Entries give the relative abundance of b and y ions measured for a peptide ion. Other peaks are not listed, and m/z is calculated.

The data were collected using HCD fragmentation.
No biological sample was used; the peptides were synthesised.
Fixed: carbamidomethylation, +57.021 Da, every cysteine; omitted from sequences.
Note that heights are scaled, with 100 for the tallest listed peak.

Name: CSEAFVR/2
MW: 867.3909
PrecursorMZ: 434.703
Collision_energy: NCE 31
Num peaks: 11
175.119 47 y1
246.650 1 y4++
248.070 25 b2
274.187 23 y2
377.113 13 b3
421.256 39 y3
448.150 2 b4
492.293 98 y4
621.336 100 y5
694.286 1 b6
708.367 71 y6

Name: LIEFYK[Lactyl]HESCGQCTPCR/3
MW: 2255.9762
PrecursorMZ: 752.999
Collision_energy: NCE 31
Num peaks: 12
175.119 34 y1
227.175 100 b2
356.218 27 b3
411.173 3 y6++
432.202 6 y3
503.286 2 b4
533.250 3 y4
610.303 3 b9++
693.281 2 y5
718.829 2 b11++
1015.911 1 y15++
1041.940 2 b16++

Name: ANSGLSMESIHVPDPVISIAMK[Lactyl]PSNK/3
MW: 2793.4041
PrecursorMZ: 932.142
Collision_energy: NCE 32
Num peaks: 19
147.113 37 y1
186.087 40 b2
261.156 6 y2
273.119 23 b3
330.141 38 b4
348.188 36 y3
445.241 100 y4
480.763 17 y8++
645.357 58 y5
736.395 14 y13++
847.434 58 y7
874.438 29 b17++
1047.550 53 y9
1175.593 11 b22++
1176.601 31 y21++
1226.583 59 b12
1324.657 11 b25++
1356.755 24 y12
1568.835 37 y14

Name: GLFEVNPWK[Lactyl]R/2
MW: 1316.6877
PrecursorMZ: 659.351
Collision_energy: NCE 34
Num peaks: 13
171.113 10 b2
175.119 21 y1
318.181 20 b3
375.235 8 y2
386.709 1 y5++
447.224 11 b4
546.292 1 b5
561.314 6 y3
658.367 100 y4
772.410 93 y5
871.478 62 y6
1000.521 44 y7
1147.589 22 y8

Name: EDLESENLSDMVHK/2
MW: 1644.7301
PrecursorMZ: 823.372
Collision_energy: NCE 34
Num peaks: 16
147.113 57 y1
245.077 100 b2
284.172 62 y2
358.161 38 b3
383.240 16 y3
487.203 12 b4
514.281 24 y4
580.274 6 y10++
629.308 16 y5
716.340 58 y6
829.424 22 y7
943.467 46 y8
1072.509 28 y9
1159.541 96 y10
1288.584 37 y11
1401.668 10 y12

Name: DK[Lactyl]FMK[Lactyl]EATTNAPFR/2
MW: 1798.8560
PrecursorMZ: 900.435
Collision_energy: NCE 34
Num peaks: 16
175.119 25 y1
316.150 97 b2
419.240 35 y3
463.219 79 b3
490.277 21 y4
594.259 6 b4
604.320 14 y5
705.368 25 y6
794.375 4 b5
806.416 42 y7
877.453 69 y8
923.418 3 b6
1006.495 100 y9
1206.611 71 y10
1337.652 65 y11
1484.720 47 y12

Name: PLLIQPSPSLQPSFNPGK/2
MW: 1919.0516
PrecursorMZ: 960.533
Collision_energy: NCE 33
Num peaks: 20
147.113 6 y1
204.134 6 y2
211.144 95 b2
301.187 38 y3
324.228 100 b3
415.230 12 y4
437.312 27 b4
562.298 3 y5
565.371 13 b5
649.330 3 y6
746.383 87 y7
874.442 7 y8
987.526 4 y9
1074.558 3 y10
1171.611 27 y11
1174.683 4 b11
1258.643 8 y12
1355.695 72 y13
1483.754 3 y14
1596.838 4 y15

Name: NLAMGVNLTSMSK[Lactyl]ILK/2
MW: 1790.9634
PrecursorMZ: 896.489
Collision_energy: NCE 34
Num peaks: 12
147.113 47 y1
228.134 100 b2
260.197 21 y2
299.171 63 b3
660.429 28 y5
791.470 14 y6
878.502 20 y7
979.549 37 y8
1206.676 45 y10
1362.766 36 y12
1493.807 18 y13
1564.844 13 y14

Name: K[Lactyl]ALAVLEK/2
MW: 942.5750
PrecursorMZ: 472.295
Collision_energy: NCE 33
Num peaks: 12
147.113 63 y1
272.160 54 b2
276.155 38 y2
385.245 58 b3
389.239 70 y3
456.282 19 b4
488.308 34 y4
555.350 16 b5
559.345 53 y5
668.434 3 b6
672.429 100 y6
743.466 78 y7